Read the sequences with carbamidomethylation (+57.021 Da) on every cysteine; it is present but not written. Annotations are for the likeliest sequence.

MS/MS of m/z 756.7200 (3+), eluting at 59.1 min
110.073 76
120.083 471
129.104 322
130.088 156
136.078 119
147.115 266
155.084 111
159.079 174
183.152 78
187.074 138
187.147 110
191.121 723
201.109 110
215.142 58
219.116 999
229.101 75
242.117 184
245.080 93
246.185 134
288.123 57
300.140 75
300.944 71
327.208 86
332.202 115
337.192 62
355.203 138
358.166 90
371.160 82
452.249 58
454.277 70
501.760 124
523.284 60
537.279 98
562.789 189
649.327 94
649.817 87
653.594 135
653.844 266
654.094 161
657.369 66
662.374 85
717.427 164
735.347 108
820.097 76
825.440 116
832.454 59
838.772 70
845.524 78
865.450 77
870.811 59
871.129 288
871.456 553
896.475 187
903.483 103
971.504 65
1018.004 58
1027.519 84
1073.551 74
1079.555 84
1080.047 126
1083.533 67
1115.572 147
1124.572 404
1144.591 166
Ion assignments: 662.374 is y5 | 825.440 is y6 +Y | 896.475 is y7 +A | 1027.519 is y8 +M | 1124.572 is y9 +P | 562.789 is y9 2+ | 187.074 is b2 +AN(deam) | 735.347 is b8 | 501.760 is b11 2+ +PLG | 1073.551 is b12 +A | 537.279 is b12 2+ | 1144.591 is b13 +A | 159.079 is a2 | 300.140 is internal APM | 110.073 is imm H | 136.078 is imm Y
Putative peptide: AN(deam)SGHPGLPLGAAPMAYTLWSR
Reliability: probable
Chemical formula: C102H154N28O29S; Calculated monoisotopic mass: 2267.1157 Da; Intensity explained: 22%; Backbone bonds with an ion: 9 of 21; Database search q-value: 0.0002; Precursor neutral mass: 2267.138 Da

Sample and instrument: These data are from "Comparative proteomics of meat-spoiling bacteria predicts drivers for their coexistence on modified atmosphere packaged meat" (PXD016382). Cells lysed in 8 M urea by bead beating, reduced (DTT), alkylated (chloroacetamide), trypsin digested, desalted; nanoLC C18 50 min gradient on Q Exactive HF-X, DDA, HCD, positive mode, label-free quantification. Enzyme: trypsin. Setup: Q Exactive HF-X, HCD.